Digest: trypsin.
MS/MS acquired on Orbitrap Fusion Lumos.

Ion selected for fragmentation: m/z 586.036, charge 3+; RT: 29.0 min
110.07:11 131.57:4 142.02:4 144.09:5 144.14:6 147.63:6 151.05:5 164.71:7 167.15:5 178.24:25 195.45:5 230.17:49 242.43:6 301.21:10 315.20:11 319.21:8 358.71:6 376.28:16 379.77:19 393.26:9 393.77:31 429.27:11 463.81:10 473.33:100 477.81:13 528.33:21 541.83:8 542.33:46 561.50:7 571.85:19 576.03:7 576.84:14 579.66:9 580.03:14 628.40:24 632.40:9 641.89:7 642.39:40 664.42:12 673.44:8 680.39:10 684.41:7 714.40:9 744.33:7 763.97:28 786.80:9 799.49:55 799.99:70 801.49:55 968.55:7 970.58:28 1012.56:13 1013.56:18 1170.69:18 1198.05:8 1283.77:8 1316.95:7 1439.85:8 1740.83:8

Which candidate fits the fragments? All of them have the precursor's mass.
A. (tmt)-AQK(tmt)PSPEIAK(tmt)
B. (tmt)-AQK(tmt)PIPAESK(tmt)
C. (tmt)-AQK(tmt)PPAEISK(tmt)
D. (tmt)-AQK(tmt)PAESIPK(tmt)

D, i.e. (tmt)-AQK(tmt)PAESIPK(tmt).

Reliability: 99%
Labelled peaks:
376.28 y1+
473.33 y2+
673.44 y4+
970.58 y7+
664.42 y8++
301.21 b1+
429.27 b2+
393.77 b3++
477.81 b5++
542.33 b6++
1170.69 b7+
1283.77 b8+
642.39 b8++
576.84 b7-H2O++
580.03 prec-H2O+++
230.17 whole tag